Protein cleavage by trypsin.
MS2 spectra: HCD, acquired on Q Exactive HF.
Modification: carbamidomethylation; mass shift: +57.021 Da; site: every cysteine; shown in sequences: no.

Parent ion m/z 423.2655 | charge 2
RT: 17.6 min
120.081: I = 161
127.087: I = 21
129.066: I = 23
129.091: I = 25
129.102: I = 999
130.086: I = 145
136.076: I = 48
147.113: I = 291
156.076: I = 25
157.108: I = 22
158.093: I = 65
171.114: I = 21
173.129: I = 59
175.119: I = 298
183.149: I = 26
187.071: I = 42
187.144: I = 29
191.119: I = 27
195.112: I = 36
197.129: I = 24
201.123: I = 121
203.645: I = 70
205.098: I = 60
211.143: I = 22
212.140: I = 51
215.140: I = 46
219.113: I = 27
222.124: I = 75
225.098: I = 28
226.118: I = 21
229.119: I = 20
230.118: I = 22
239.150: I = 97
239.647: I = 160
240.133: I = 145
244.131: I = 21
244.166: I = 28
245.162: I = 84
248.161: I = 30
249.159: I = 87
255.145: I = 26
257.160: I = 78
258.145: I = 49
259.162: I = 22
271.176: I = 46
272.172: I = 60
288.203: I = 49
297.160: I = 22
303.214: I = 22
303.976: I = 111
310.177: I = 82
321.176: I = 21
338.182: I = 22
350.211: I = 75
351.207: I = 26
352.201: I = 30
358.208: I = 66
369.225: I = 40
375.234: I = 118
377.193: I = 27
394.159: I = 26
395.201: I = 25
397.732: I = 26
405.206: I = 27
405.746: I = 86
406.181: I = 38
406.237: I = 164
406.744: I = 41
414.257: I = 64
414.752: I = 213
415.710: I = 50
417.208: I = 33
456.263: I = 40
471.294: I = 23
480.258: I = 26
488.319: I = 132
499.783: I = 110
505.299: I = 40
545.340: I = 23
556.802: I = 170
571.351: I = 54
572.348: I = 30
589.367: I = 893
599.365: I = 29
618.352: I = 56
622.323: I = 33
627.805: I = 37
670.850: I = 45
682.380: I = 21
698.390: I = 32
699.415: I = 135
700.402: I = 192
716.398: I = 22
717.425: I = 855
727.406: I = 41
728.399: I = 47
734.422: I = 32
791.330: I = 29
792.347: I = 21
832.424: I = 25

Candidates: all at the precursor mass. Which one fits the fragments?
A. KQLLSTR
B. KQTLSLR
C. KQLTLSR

Answer: B, KQTLSLR. A count of matched b and y ions gives 4 for A, 9 for B and 6 for C.

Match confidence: 0.99
Peak identities: y1-H2O+ (157.108), y1-NH3+ (158.093), int. LS-CO (173.129), y1+ (175.119), int. TL-CO (187.144), int. TL-H2O (197.129), int. LS (201.123), int. TL (215.140), b2-H2O+ (239.150), b2-NH3+ (240.133), b2+ (257.160), y2-NH3+ (271.176), y2+ (288.203), y6-H2O++ (350.211), b3+ (358.208), y3+ (375.234), parent-H2O++ (414.257), parent-NH3++ (414.752), b4+ (471.294), y4+ (488.319), y5-H2O+ (571.351), y5+ (589.367), y6-H2O+ (699.415), y6-NH3+ (700.402), y6+ (717.425)